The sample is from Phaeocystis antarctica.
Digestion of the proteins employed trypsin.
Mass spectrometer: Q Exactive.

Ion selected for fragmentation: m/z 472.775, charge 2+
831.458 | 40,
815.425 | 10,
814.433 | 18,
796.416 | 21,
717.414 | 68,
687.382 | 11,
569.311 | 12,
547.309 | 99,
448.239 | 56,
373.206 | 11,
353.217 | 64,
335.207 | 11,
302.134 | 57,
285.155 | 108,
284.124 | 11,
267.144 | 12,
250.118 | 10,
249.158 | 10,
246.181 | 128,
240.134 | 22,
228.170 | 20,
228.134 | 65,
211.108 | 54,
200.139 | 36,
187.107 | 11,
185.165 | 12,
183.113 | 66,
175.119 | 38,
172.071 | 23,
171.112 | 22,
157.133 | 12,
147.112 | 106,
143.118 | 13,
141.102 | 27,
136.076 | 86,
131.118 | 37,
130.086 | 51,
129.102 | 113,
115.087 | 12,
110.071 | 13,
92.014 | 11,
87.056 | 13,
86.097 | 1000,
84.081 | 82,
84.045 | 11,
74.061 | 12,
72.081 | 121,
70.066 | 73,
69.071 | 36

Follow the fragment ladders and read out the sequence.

The precursor ion at m/z 472.775 carries charge 2+, so its neutral mass is 943.535 Da.

y series, read from the C-terminus, beginning at water plus a proton (19.018):
y1 147.112: +128.094 = K
y2 246.181: +99.069 = V
y4 448.239: +202.058 = a gap (could be A + M, or D + S, in either order)
y5 547.309: +99.070 = V
y7 717.414: +170.105 = a gap (could be A + V, or G + L/I, in either order)
y8 831.458: +114.044 = N
From the final y ion to the whole peptide (MH+): 113.08 = L/I

Stepping through the b ions from the N-terminus, beginning from a proton (1.007):
b2 228.134: +227.127 = a gap (could be A + R, or L/I + N, or Q + V, in either order)
b3 285.155: +57.021 = G

Across the two ladders, b 285.155 to the complement of y 547.309: 113.09 = L/I

The steps fix LNGLV(202.058 Da)VK, where a mass stands for residues that they leave open. L stands for leucine or isoleucine, which have the same mass.

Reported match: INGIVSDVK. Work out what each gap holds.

- SD: calculated 202.059, observed 202.058
The whole peptide comes to 943.534 Da, against 943.535 measured.

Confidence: confident
Annotated peaks:
Imm-V 72.081
Imm-K-NH3 84.081
Imm-L/I 86.097
Imm-N 87.056
y1-H2O 129.102
y1-NH3 130.086
internal GI-CO 143.118
y1 147.112
internal GI 171.112
internal NG 172.071
internal VS 187.107
a2 200.139
b2-NH3 211.108
b2 228.134
y2-H2O 228.170
y2 246.181
b3-H2O 267.144
internal VSD-H2O 284.124
b3 285.155
internal VSD 302.134
y4 448.239
y5 547.309
y7 717.414
y8-NH3 814.433
y8 831.458